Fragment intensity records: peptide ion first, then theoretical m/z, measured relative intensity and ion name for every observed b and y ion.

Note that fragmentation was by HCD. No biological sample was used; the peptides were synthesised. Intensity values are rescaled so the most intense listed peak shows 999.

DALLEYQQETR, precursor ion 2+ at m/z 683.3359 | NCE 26
	175.1190=50 <y1>
	187.0713=310 <b2>
	276.1666=110 <y2>
	300.1554=999 <b3>
	405.2092=90 <y3>
	412.6985=40 <y6^2>
	413.2395=220 <b4>
	477.2198=20 <y7^2>
	533.2678=170 <y4>
	533.7618=140 <y8^2>
	542.2820=120 <b5>
	590.3038=100 <y9^2>
	661.3264=230 <y5>
	705.3454=30 <b6>
	824.3897=569 <y6>
	833.4039=10 <b7>
	953.4323=749 <y7>
	1066.5164=400 <y8>
	1179.6005=30 <y9>

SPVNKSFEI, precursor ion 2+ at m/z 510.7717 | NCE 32
	132.1019=809 <y1>
	185.0921=909 <b2>
	261.1445=110 <y2>
	284.1605=260 <b3>
	380.7030=20 <b7^2>
	398.2034=190 <b4>
	445.2243=130 <b8^2>
	467.2556=999 <y8^2>
	495.2449=40 <y4>
	526.2984=220 <b5>
	613.3304=210 <b6>
	623.3399=310 <y5>
	737.3828=959 <y6>
	760.3988=180 <b7>
	836.4512=759 <y7>
	889.4414=360 <b8>
	933.5040=60 <y8>

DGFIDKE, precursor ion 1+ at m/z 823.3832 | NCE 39
	173.0557=50 <b2>
	276.1554=529 <y2>
	320.1241=999 <b3>
	391.1823=430 <y3>
	433.2082=100 <b4>
	504.2664=140 <y4>
	548.2351=30 <b5>
	651.3348=40 <y5>
	708.3563=90 <y6>